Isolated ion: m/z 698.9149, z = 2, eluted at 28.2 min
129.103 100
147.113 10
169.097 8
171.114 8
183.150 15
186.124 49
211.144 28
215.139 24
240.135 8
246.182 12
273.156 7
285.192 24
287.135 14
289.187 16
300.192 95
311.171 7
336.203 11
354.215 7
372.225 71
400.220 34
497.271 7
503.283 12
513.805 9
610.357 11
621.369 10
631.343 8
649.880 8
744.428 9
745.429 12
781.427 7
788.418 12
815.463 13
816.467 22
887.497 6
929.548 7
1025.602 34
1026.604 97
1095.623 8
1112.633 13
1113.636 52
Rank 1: VGKSPIALQGAEVK (prob. 0.99)
Modified residues: none
Mass error: +4.8 ppm
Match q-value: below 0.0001
Observed mass: 1395.815 Da
Residues whose order the peaks leave open: V1-K3, P5-I6, G10-E12
Assigned peaks:
y1 +K 147.113
y2 +V 246.182
y5 +GAE 503.283
y6 +Q 631.343
y7 +L 744.428
y8 +A 815.463
y10 +PI 1025.602
y11 +S 1112.633
b3 +VGK 285.192
b4 +S 372.225
b4-H2O 354.215
a2 129.103
GKS internal 273.156

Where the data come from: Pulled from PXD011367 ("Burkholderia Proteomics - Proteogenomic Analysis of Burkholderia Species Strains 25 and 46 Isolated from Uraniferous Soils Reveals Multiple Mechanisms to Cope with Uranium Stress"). The sample was prepared from Burkholderia sp. H5.7(2011). The sample: strain: SRS-46; genome: SAMN08567954; material: cells; treatment: untreated (no uranium); dose: 0 µM uranium; time: 1 day; medium: 4 M medium with 0.04% yeast extract. Peptides were produced with trypsin as the protease. MS/MS acquired on Q Exactive.